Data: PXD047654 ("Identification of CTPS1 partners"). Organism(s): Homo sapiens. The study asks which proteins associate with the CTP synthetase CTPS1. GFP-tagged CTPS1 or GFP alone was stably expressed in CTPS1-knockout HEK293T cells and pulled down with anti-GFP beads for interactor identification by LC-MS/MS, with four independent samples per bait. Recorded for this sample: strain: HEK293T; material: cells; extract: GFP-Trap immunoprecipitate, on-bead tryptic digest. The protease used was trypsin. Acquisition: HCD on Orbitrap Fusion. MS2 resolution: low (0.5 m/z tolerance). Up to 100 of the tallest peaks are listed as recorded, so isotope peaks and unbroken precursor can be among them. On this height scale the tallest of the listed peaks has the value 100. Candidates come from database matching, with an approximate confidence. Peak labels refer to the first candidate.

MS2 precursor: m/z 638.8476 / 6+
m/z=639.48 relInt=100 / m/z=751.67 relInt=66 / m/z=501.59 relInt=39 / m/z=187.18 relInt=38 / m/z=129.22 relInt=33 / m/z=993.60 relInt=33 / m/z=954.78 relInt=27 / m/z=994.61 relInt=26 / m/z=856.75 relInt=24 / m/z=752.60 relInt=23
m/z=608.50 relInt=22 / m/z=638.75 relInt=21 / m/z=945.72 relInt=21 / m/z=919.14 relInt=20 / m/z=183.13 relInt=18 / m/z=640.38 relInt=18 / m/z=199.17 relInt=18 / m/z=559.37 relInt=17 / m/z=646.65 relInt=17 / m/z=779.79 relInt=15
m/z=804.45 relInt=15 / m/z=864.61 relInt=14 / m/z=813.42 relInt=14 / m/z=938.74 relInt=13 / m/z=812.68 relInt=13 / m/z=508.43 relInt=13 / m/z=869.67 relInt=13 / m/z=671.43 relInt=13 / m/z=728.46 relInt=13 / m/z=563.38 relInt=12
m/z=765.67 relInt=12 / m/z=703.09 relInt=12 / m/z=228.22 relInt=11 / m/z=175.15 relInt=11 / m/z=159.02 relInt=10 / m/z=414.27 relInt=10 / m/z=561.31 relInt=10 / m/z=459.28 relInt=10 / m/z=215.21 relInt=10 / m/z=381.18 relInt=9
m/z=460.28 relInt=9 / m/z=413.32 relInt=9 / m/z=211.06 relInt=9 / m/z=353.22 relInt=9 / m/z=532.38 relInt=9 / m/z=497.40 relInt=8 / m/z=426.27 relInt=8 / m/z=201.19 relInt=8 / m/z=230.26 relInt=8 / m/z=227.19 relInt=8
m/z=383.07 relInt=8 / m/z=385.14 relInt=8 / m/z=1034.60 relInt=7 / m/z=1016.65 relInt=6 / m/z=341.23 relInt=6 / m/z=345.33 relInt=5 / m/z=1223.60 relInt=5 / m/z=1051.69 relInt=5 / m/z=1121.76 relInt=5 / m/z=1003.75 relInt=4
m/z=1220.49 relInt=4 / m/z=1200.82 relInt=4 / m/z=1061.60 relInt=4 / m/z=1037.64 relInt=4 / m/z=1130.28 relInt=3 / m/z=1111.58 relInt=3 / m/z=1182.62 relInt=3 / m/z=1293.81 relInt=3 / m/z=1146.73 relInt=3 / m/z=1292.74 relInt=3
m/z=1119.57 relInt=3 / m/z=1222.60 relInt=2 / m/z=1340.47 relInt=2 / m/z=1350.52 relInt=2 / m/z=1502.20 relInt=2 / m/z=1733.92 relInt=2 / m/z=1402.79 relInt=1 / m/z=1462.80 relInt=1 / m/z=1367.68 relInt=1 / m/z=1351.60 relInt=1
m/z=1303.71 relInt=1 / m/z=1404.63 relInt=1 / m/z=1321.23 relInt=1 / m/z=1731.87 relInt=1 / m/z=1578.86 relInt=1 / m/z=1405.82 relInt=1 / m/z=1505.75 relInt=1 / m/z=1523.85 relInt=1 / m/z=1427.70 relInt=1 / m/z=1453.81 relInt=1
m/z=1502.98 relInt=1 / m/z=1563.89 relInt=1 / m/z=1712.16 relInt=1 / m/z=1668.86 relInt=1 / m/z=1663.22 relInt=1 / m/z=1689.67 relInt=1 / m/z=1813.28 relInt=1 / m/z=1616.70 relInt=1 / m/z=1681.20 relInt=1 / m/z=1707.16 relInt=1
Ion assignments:
175.15 y1 +R
385.14 y3 +LP
993.60 y9
497.40 y9++
1121.76 y10 +K
561.31 y10++
646.65 y12++ +GL
703.09 y13++ +L
751.67 y14++ +P
856.75 y16++ +PL
1367.68 b12
1731.87 b15 +HNL
938.74 b17++ +GS
1350.52 b12-NH3
383.07 a3
159.02 immonium W
994.61 y9 M+1
1351.60 b12-NH3 M+1
Peptide call: WSHSVTQAGVQWHNLGSLQPLPLGLKPSSHLSLPR
P(correct): 90%
Molecular formula: C174H271N51O47
Error: +0.9 ppm
Backbone bonds with an ion: 11 of 34
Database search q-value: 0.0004
Organism: Homo sapiens
Precursor neutral mass: 3827.042 Da